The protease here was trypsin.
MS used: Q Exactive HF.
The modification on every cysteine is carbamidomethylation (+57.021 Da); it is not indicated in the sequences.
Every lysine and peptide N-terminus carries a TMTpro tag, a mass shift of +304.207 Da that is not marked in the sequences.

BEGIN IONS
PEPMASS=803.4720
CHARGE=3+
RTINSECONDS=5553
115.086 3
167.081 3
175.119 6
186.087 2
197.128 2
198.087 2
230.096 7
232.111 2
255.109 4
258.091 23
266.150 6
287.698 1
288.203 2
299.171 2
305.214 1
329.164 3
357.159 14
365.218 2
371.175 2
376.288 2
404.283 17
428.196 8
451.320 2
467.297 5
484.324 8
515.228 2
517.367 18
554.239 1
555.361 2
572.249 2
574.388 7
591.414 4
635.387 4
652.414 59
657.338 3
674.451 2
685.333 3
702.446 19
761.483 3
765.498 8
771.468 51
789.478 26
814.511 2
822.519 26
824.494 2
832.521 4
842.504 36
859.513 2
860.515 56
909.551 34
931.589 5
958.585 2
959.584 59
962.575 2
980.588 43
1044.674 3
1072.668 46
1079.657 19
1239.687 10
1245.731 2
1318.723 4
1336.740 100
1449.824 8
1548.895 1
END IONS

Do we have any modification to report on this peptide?
The answer is no.

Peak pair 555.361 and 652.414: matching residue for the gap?
Between the peaks lies a gap of 97.053, matching proline (P), for which the residue mass is 97.053.

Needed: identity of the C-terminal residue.
R, arginine.

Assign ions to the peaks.
175.12	y1 +R
288.20	y2 +I
484.32	y4 +PV
555.36	y5 +A
652.41	y6 +P
765.50	y7 +L
822.52	y8 +G
909.55	y9 +S
980.59	y10 +A
1079.66	y11 +V
1239.69	y12 +C
1336.74	y13 +P
1449.82	y14 +L
1548.90	y15 +V
404.28	b1 +V
517.37	b2 +I
574.39	b3 +G
702.45	b4 +Q
789.48	b5 +S
860.52	b6 +A
959.58	b7 +V
1072.67	b8 +L
467.30	y4-17
635.39	y6-17
962.58	y10-18
1318.72	y13-18
771.47	b5-18
842.50	b6-18
376.29	a1
674.45	a4
761.48	a5
832.52	a6
931.59	a7
1044.67	a8
186.09	int(GQ)
197.13	int(PV)
230.10	int(PC-28)
258.09	int(PC)
266.15	int(PAP)
299.17	int(IGQ)
357.16	int(PCV)
365.22	int(PAPV)
371.18	int(LPC)
428.20	int(PCVA)
515.23	int(PCVAS)
572.25	int(PCVASG)
305.21	whole tag

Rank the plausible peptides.
1. VIGQSAVLPCVASGLPAPVIR (secure, 99%)

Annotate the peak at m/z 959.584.
The signal at m/z 959.584 is annotated b7: the first 7 residues (VIGQSAV), charge 1+.

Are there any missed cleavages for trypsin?
Count: 0.